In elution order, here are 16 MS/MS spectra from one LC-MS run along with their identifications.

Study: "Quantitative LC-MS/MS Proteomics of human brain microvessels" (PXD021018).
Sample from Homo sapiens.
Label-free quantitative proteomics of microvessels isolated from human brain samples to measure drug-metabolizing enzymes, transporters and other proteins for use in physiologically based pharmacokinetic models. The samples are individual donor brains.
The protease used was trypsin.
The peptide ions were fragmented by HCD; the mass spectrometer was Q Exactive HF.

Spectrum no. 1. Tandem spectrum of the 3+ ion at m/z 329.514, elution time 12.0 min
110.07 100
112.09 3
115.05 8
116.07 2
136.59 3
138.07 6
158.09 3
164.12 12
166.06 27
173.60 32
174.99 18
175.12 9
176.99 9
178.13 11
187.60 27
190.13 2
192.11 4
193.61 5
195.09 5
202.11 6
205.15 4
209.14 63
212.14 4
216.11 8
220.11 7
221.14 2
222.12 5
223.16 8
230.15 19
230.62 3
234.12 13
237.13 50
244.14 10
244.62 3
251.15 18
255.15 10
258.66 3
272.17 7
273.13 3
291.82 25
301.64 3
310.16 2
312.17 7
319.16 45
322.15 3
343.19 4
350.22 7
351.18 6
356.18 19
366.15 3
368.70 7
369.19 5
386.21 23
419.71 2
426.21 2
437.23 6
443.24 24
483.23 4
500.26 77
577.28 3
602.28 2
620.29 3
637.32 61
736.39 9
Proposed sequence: LTELSGNPR
Conf.: probable
Chemical formula: C41H71N13O15 | Bond coverage: 5 of 8
Fragment annotation: 112.09 [imm(R-17)], 136.59 [y(2)^2+], 158.09 [y(1)-17], 175.12 [y(1)], 193.61 [y(3)^2+], 222.12 [y(4)^2+], 255.15 [y(2)-17], 272.17 [y(2)], 291.82 [y(8)^3+], 369.19 [y(3)-17], 386.21 [y(3)], 426.21 [y(4)-17], 437.23 [y(8)^2+], 443.24 [y(4)]

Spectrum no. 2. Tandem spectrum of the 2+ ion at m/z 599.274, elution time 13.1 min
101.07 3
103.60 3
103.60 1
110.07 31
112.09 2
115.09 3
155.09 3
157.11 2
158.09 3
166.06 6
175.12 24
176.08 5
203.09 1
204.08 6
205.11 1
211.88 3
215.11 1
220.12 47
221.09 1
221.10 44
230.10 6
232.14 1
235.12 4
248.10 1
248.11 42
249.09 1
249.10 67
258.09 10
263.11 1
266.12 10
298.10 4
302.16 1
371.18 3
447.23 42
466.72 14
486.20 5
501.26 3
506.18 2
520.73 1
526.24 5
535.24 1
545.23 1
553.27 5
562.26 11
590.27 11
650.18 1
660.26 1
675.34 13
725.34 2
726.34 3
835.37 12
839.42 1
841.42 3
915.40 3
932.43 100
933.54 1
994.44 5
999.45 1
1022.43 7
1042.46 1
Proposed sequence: QHPC[Carbamidomethyl]LDGSAGR
Conf.: secure
Chemical formula: C47H76N18O17S | Bond coverage: 8 of 10
Fragment annotation: 101.07 [a(1)], 110.07 [imm(H)], 112.09 [imm(R-17)], 157.11 [y(1)-18], 158.09 [y(1)-17], 175.12 [y(1)], 215.11 [y(2)-17], 230.10 [internal PC[Carbamidomethyl]-28], 232.14 [y(2)], 235.12 [internal HP], 248.11 [b(2)-18], 249.10 [b(2)-17], 258.09 [internal PC[Carbamidomethyl]], 266.12 [b(2)], 371.18 [internal PC[Carbamidomethyl]L], 447.23 [y(5)], 466.72 [y(9)^2+], 486.20 [internal PC[Carbamidomethyl]LD], 506.18 [b(4)-17], 526.24 [y(10)-18^2+], 535.24 [y(10)^2+], 545.23 [y(6)-17], 562.26 [y(6)], 590.27 [prec-18^2+], 675.34 [y(7)], 835.37 [y(8)], 915.40 [y(9)-17], 932.43 [y(9)]

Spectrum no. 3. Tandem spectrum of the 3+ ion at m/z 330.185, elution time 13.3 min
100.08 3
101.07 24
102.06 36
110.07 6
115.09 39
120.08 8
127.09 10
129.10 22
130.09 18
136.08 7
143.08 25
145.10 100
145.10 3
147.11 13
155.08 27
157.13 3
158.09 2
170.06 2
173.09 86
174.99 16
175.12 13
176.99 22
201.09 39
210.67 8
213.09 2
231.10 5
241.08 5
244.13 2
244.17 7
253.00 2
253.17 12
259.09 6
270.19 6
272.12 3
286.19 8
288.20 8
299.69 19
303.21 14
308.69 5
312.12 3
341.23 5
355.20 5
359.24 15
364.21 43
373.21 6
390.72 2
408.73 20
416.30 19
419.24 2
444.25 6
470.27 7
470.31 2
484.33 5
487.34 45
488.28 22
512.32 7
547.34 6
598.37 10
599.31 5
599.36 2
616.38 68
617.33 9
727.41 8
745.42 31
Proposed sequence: TAAEEALRK
Conf.: secure
Chemical formula: C41H73N13O15 | Bond coverage: 8 of 8
Fragment annotation: 102.06 [imm(E)], 115.09 [internal AA-28], 129.10 [y(1)-18], 130.09 [y(1)-17], 143.08 [internal AA], 145.10 [a(2)], 147.11 [y(1)], 155.08 [b(2)-18], 173.09 [b(2)], 201.09 [internal AE], 231.10 [internal EE-28], 241.08 [internal EE-18], 244.13 [b(3)], 244.17 [y(4)^2+], 259.09 [internal EE], 270.19 [internal LR], 272.12 [internal AAE], 286.19 [y(2)-17], 299.69 [y(5)-18^2+], 303.21 [y(2)], 308.69 [y(5)^2+], 341.23 [internal ALR], 364.21 [y(6)-18^2+], 373.21 [y(6)^2+], 408.73 [y(7)^2+], 416.30 [y(3)], 444.25 [y(8)^2+], 470.27 [internal EALR], 470.31 [y(4)-17], 487.34 [y(4)], 598.37 [y(5)-18], 616.38 [y(5)], 727.41 [y(6)-18], 745.42 [y(6)]

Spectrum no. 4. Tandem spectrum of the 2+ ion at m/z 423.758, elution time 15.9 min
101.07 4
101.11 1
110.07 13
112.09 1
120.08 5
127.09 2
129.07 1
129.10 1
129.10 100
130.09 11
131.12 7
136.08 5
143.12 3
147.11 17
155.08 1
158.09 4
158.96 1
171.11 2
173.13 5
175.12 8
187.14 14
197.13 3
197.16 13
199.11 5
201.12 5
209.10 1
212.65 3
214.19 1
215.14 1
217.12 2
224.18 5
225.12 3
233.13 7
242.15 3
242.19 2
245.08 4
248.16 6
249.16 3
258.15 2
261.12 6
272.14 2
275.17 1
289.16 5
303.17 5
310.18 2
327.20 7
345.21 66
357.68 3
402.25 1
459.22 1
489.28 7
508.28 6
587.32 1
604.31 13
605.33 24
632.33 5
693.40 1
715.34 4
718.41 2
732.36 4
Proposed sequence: KIPYPTK
Conf.: secure
Chemical formula: C41H67N9O10 | Bond coverage: 6 of 6
Fragment annotation: 101.11 [a(1)], 129.10 [y(1)-18], 130.09 [y(1)-17], 136.08 [imm(Y)], 147.11 [y(1)], 214.19 [a(2)], 224.18 [b(2)-18], 242.19 [b(2)], 248.16 [y(2)], 303.17 [y(5)^2+], 327.20 [y(3)-18], 345.21 [y(3)], 459.22 [internal PYPT], 508.28 [y(4)], 587.32 [y(5)-18], 605.33 [y(5)], 718.41 [y(6)]

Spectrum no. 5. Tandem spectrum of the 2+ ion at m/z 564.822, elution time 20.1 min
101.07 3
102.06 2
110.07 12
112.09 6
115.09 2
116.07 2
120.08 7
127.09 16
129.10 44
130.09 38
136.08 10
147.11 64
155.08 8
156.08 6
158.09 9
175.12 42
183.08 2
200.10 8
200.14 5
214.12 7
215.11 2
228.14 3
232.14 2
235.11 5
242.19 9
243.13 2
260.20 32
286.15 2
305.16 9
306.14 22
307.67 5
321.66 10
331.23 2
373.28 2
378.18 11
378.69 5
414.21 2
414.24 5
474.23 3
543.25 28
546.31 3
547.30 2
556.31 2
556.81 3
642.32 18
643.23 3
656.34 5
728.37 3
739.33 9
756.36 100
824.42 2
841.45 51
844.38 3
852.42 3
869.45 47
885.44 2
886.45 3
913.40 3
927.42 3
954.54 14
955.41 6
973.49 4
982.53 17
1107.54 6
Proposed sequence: REQEVNILK
Conf.: secure
Chemical formula: C48H85N15O16 | Bond coverage: 7 of 8
Fragment annotation: 101.07 [imm(Q)], 102.06 [imm(E)], 112.09 [imm(R-17)], 129.10 [y(1)-18], 130.09 [y(1)-17], 147.11 [y(1)], 200.14 [internal NI-28], 214.12 [internal VN], 228.14 [internal NI], 242.19 [y(2)-18], 260.20 [y(2)], 286.15 [b(2)], 321.66 [b(5)^2+], 373.28 [y(3)], 378.69 [b(6)^2+], 414.21 [b(3)], 543.25 [b(4)], 556.31 [prec-17^2+], 556.81 [prec-17^2+ M+1], 642.32 [b(5)], 728.37 [a(6)], 739.33 [b(6)-17], 756.36 [b(6)], 841.45 [a(7)], 852.42 [b(7)-17], 869.45 [b(7)], 954.54 [a(8)], 982.53 [b(8)]

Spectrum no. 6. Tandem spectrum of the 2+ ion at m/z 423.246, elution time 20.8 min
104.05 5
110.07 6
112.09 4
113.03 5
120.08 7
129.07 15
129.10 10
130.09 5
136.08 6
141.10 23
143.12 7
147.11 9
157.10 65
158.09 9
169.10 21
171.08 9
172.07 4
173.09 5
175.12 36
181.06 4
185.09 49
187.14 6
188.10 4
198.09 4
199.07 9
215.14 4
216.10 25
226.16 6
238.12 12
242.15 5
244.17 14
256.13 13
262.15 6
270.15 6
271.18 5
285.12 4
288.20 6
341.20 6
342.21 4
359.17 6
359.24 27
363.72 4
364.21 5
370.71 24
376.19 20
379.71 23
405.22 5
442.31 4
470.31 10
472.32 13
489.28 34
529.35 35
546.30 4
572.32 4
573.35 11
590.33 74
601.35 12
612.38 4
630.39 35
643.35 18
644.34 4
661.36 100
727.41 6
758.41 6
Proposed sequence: TNTGLALR
Conf.: secure
Chemical formula: C35H64N12O12 | Bond coverage: 6 of 7
Fragment annotation: 112.09 [imm(R-17)], 158.09 [y(1)-17], 175.12 [y(1)], 188.10 [a(2)], 198.09 [b(2)-18], 199.07 [b(2)-17], 216.10 [b(2)], 242.15 [internal GLA], 271.18 [y(2)-17], 288.20 [y(2)], 342.21 [y(3)-17], 359.24 [y(3)], 363.72 [y(7)-18^2+], 364.21 [y(7)-17^2+], 472.32 [y(4)], 529.35 [y(5)], 612.38 [y(6)-18], 630.39 [y(6)], 727.41 [y(7)-17]

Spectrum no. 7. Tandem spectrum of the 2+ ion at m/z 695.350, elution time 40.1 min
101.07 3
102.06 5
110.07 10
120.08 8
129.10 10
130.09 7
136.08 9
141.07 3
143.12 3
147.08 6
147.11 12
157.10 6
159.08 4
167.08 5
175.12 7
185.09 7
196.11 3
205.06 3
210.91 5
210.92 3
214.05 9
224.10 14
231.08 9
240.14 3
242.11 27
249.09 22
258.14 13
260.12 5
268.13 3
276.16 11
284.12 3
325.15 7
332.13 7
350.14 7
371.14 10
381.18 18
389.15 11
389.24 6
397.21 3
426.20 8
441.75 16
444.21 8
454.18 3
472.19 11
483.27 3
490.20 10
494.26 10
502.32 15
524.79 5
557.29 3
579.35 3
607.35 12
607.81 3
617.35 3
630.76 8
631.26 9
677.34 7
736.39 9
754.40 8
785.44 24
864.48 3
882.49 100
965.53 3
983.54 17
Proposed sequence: GTTM[Oxidation]TPPADLIEK
Conf.: secure
Chemical formula: C59H100N14O22S | Bond coverage: 10 of 12
Fragment annotation: 102.06 [imm(E)], 129.10 [y(1)-18], 130.09 [y(1)-17], 141.07 [b(2)-18], 147.11 [y(1)], 159.08 [b(2)], 231.08 [internal TM[Oxidation]-18], 242.11 [b(3)-18], 249.09 [internal TM[Oxidation]], 258.14 [y(2)-18], 260.12 [b(3)], 276.16 [y(2)], 284.12 [internal PAD], 332.13 [internal TTM[Oxidation]-18], 350.14 [internal TTM[Oxidation]], 381.18 [internal PPAD], 389.15 [b(4)-18], 389.24 [y(3)], 397.21 [internal PADL], 441.75 [y(8)^2+], 444.21 [b(5)-64], 483.27 [y(9)-18^2+], 490.20 [b(5)-18], 494.26 [internal PPADL], 502.32 [y(4)], 607.35 [internal PPADLI], 617.35 [y(5)], 785.44 [y(7)], 864.48 [y(8)-18], 882.49 [y(8)], 965.53 [y(9)-18], 983.54 [y(9)]

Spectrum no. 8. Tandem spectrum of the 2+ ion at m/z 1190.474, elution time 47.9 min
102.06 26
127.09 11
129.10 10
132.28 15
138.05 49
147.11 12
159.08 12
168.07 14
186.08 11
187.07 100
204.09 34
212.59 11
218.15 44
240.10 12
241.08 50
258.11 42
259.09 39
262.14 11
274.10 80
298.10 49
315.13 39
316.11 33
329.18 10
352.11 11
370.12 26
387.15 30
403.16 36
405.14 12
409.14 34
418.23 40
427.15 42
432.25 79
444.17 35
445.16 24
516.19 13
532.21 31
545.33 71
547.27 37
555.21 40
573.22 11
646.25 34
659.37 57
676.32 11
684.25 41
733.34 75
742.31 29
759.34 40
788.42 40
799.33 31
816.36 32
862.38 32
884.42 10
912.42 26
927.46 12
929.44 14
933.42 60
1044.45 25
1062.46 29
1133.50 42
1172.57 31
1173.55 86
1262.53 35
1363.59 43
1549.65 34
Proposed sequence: EEGEQEEGETEAEAEGEEAEAK
Conf.: secure
Chemical formula: C93H142N24O49 | Bond coverage: 17 of 21
Fragment annotation: 102.06 [a(1)], 129.10 [y(1)-18], 147.11 [y(1)], 159.08 [internal EG-28], 187.07 [internal EG], 218.15 [y(2)], 240.10 [internal EQ-18], 241.08 [b(2)-18], 258.11 [internal EQ], 259.09 [b(2)], 298.10 [b(3)-18], 315.13 [internal GEQ], 316.11 [b(3)], 329.18 [y(3)-18], 387.15 [internal EQE], 418.23 [y(4)], 427.15 [b(4)-18], 444.17 [internal EGEQ], 445.16 [b(4)], 516.19 [internal EQEE], 547.27 [y(5)], 555.21 [b(5)-18], 573.22 [b(5)], 676.32 [y(6)], 684.25 [b(6)-18], 733.34 [y(7)], 862.38 [y(8)], 933.42 [y(9)], 1044.45 [y(10)-18], 1062.46 [y(10)], 1133.50 [y(11)], 1262.53 [y(12)], 1363.59 [y(13)], 1549.65 [y(15)]

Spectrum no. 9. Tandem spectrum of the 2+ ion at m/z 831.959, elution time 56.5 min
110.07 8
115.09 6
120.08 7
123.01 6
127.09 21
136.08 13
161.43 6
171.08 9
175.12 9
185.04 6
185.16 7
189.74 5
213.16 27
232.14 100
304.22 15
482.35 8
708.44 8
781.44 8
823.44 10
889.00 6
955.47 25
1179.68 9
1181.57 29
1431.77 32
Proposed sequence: IVIRPEPNLFHDGR
Conf.: probable
Chemical formula: C75H119N23O20 | Bond coverage: 6 of 13
Fragment annotation: 110.07 [imm(H)], 120.08 [imm(F)], 175.12 [y(1)], 185.16 [a(2)], 213.16 [b(2)], 232.14 [y(2)], 482.35 [b(4)], 708.44 [b(6)], 823.44 [prec-17^2+], 955.47 [y(8)], 1179.68 [b(10)], 1181.57 [y(10)], 1431.77 [b(12)]

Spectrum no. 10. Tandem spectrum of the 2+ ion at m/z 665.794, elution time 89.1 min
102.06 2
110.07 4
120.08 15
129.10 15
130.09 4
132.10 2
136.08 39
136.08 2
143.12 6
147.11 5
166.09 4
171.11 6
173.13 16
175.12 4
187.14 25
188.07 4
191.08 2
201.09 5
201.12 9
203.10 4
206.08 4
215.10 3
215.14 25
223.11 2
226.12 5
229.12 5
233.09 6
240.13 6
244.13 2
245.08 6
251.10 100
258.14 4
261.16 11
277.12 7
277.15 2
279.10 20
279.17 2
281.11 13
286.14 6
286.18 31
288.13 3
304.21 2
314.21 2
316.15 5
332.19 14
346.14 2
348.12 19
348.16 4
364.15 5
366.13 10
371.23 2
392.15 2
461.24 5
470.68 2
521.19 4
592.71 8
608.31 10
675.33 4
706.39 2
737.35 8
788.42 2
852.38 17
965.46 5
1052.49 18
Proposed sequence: DYSLDEFEANK
Conf.: secure
Chemical formula: C58H83N13O23 | Bond coverage: 9 of 10
Fragment annotation: 102.06 [imm(E)], 120.08 [imm(F)], 129.10 [y(1)-18], 130.09 [y(1)-17], 136.08 [imm(Y)], 147.11 [y(1)], 173.13 [internal SL-28], 201.09 [internal EA], 201.12 [internal SL], 229.12 [internal LD], 244.13 [y(2)-17], 245.08 [internal DE], 251.10 [a(2)], 261.16 [y(2)], 277.12 [internal EF], 279.10 [b(2)], 316.15 [internal SLD], 332.19 [y(3)], 348.12 [b(3)-18], 348.16 [internal FEA], 366.13 [b(3)], 392.15 [internal DEF], 461.24 [y(4)], 521.19 [internal DEFE], 608.31 [y(5)], 737.35 [y(6)], 852.38 [y(7)], 965.46 [y(8)], 1052.49 [y(9)]

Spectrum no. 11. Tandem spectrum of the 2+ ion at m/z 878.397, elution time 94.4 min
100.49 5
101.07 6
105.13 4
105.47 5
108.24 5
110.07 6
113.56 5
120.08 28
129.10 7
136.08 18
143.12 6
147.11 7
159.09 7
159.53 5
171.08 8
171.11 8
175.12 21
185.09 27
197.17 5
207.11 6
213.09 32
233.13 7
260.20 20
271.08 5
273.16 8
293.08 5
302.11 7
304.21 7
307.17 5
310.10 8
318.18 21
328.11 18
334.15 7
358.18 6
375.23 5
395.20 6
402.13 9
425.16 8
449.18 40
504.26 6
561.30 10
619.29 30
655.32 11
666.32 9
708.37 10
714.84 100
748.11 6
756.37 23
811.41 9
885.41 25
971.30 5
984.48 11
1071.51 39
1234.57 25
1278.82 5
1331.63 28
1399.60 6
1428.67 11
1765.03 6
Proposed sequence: DPDPPYSVETPYGYR
Conf.: secure
Chemical formula: C80H110N18O27 | Bond coverage: 11 of 14
Fragment annotation: 136.08 [imm(Y)], 175.12 [y(1)], 185.09 [a(2)], 213.09 [b(2)], 310.10 [b(3)-18], 328.11 [b(3)], 358.18 [internal PPY], 395.20 [y(3)], 425.16 [b(4)], 655.32 [y(5)], 666.32 [y(11)^2+], 714.84 [y(12)^2+], 756.37 [y(6)], 885.41 [y(7)], 984.48 [y(8)], 1071.51 [y(9)], 1234.57 [y(10)], 1331.63 [y(11)], 1428.67 [y(12)]

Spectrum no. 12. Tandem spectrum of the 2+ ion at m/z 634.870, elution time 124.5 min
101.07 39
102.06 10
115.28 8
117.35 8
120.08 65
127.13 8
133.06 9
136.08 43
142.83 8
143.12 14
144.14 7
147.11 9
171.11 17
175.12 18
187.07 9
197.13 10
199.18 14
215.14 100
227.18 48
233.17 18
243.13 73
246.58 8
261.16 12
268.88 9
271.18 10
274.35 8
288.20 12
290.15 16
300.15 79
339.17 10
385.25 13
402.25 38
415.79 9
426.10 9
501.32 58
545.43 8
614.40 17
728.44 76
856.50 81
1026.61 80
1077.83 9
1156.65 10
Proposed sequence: IEGLQNLVNLR
Conf.: secure
Chemical formula: C55H97N17O17 | Bond coverage: 9 of 10
Fragment annotation: 101.07 [imm(Q)], 102.06 [imm(E)], 143.12 [internal GL-28], 171.11 [internal GL], 175.12 [y(1)], 187.07 [internal EG], 215.14 [a(2)], 243.13 [b(2)], 271.18 [y(2)-17], 288.20 [y(2)], 300.15 [b(3)], 402.25 [y(3)], 501.32 [y(4)], 614.40 [y(5)], 728.44 [y(6)], 856.50 [y(7)], 1026.61 [y(9)]

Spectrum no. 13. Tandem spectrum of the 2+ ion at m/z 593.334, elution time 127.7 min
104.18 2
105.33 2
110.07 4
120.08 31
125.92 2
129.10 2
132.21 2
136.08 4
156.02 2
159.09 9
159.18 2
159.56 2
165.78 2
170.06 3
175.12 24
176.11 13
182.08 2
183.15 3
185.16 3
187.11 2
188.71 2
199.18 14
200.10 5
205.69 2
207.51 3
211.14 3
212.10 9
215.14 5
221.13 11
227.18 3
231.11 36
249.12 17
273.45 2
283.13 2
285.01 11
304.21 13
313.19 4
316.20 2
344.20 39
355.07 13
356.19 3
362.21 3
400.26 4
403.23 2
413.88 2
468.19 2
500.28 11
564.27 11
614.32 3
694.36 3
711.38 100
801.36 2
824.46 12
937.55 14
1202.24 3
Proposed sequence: FTIIPNPLDR
Conf.: secure
Chemical formula: C55H88N14O15 | Bond coverage: 7 of 9
Fragment annotation: 120.08 [imm(F)], 175.12 [y(1)], 183.15 [internal IP-28], 199.18 [internal II-28], 211.14 [internal IP], 212.10 [internal PN], 215.14 [internal TI], 221.13 [a(2)], 227.18 [internal II], 231.11 [b(2)-18], 249.12 [b(2)], 344.20 [b(3)-18], 356.19 [y(6)^2+], 362.21 [b(3)], 403.23 [y(3)], 500.28 [y(4)], 614.32 [y(5)], 694.36 [y(6)-17], 711.38 [y(6)], 824.46 [y(7)], 937.55 [y(8)]

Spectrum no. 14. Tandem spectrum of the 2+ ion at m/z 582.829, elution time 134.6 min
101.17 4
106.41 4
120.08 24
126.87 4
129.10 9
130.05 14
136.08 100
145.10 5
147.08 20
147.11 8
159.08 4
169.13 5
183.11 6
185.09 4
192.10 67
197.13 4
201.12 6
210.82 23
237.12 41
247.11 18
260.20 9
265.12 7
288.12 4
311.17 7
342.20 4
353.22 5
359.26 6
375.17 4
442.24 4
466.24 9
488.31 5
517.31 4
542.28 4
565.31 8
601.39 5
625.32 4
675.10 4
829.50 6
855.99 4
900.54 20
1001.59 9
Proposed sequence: YTADLLEVLK
Conf.: secure
Chemical formula: C54H89N11O17 | Bond coverage: 8 of 9
Fragment annotation: 129.10 [y(1)-18], 136.08 [imm(Y)], 147.11 [y(1)], 237.12 [a(2)], 247.11 [b(2)-18], 260.20 [y(2)], 265.12 [b(2)], 288.12 [internal TAD], 342.20 [internal DLL], 359.26 [y(3)], 488.31 [y(4)], 601.39 [y(5)], 829.50 [y(7)], 900.54 [y(8)], 1001.59 [y(9)]

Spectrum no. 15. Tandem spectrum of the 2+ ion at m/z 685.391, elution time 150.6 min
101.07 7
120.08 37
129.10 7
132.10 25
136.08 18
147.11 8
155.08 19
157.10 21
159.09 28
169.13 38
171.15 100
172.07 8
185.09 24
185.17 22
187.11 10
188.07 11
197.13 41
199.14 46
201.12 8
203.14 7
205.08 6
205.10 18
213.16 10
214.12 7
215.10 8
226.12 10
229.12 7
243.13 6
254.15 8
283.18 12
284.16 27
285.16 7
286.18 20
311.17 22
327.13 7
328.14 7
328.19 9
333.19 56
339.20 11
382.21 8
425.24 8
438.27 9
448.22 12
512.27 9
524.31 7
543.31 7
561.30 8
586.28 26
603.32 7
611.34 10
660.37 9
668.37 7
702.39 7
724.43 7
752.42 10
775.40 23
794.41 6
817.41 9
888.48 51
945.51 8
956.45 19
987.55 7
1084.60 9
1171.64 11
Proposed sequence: VVSPVIDVIDWK
Conf.: secure
Chemical formula: C65H104N14O18 | Bond coverage: 10 of 11
Fragment annotation: 129.10 [y(1)-18], 147.11 [y(1)], 159.09 [imm(W)], 171.15 [a(2)], 199.14 [b(2)], 284.16 [internal VSP], 286.18 [b(3)], 328.19 [internal VID], 333.19 [y(2)], 425.24 [internal PVID], 448.22 [y(3)], 524.31 [internal PVIDV], 561.30 [y(4)], 660.37 [y(5)], 775.40 [y(6)], 888.48 [y(7)], 987.55 [y(8)], 1084.60 [y(9)], 1171.64 [y(10)]

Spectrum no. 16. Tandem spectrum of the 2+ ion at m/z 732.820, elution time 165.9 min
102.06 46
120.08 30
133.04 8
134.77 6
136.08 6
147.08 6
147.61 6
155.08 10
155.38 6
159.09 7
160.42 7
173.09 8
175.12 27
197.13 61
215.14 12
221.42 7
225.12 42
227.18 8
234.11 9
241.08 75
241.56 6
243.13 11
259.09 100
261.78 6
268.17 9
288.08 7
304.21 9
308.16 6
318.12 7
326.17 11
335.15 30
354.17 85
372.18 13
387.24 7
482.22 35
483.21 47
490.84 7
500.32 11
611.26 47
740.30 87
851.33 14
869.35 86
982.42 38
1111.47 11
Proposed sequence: [Gln->pyro-Glu]-QLEELEEEFC[Carbamidomethyl]R
Conf.: secure
Chemical formula: C62H93N15O24S | Bond coverage: 9 of 10
Fragment annotation: 102.06 [imm(E)], 120.08 [imm(F)], 133.04 [imm(C(cam))], 175.12 [y(1)], 197.13 [a(2)], 215.14 [internal LE-28], 225.12 [b(2)], 241.08 [internal EE-18], 243.13 [internal LE], 259.09 [internal EE], 318.12 [y(2)-17], 326.17 [a(3)], 335.15 [y(2)], 354.17 [b(3)], 372.18 [internal LEE], 482.22 [y(3)], 483.21 [b(4)], 611.26 [y(4)], 740.30 [y(5)], 851.33 [y(6)-18], 869.35 [y(6)], 982.42 [y(7)], 1111.47 [y(8)]